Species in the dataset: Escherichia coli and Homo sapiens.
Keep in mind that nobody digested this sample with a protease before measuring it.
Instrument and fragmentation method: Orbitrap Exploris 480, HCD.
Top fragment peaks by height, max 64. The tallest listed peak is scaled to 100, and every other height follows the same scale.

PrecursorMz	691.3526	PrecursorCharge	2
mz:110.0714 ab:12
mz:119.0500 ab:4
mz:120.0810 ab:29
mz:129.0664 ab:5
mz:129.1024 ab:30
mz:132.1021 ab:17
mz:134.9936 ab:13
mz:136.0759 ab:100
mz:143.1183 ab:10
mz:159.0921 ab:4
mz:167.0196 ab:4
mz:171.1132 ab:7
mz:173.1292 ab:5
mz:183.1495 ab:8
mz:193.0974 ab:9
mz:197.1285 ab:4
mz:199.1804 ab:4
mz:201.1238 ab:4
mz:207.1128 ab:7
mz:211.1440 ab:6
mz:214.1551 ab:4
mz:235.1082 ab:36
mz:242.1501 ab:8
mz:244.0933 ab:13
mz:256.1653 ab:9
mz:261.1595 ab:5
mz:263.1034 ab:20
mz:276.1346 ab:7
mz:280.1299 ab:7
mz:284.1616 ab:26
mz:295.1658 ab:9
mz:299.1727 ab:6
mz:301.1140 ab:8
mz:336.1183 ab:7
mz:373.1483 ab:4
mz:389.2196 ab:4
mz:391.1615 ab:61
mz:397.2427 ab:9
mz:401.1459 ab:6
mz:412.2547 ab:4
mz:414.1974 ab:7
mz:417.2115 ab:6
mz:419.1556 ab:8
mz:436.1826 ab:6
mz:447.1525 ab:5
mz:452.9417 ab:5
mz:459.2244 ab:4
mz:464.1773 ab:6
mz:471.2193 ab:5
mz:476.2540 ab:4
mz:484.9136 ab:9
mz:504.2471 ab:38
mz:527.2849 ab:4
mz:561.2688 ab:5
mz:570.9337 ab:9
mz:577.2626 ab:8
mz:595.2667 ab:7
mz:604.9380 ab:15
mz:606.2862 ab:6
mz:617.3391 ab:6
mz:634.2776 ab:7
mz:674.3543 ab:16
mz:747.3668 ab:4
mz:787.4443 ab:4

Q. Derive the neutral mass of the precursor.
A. Take the m/z, subtract 1.00728, multiply what remains by 2, and you get 1380.691 Da.

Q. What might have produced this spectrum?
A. DFQLIGIQDGYL [almost certain, 99%]

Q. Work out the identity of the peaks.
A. imm. Y 136.0759 | b3 391.1615 | b4 504.2471 | a2 235.1082 | imm. F 120.0810 | b2 263.1034 | y1 132.1021 | b6 674.3543 | int. QD 244.0933 | int. IG-CO 143.1183 | y2 295.1658 | int. QL 242.1501 | int. QDG 301.1140 | y5-H2O 577.2626 | int. FQ 276.1346 | y5 595.2667 | int. IG 171.1132 | int. GIQD 414.1974 | int. DGY 336.1183 | int. GIQ 299.1727 | b5 617.3391 | int. QDGY 464.1773 | b7 787.4443 | y7-H2O 747.3668 | int. QLIG 412.2547 | int. FQL 389.2196 | b3-H2O 373.1483 | a4 476.2540 | int. QL-CO 214.1551

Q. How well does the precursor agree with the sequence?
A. Theoretical m/z = 691.3535, thus error = -1.4 ppm.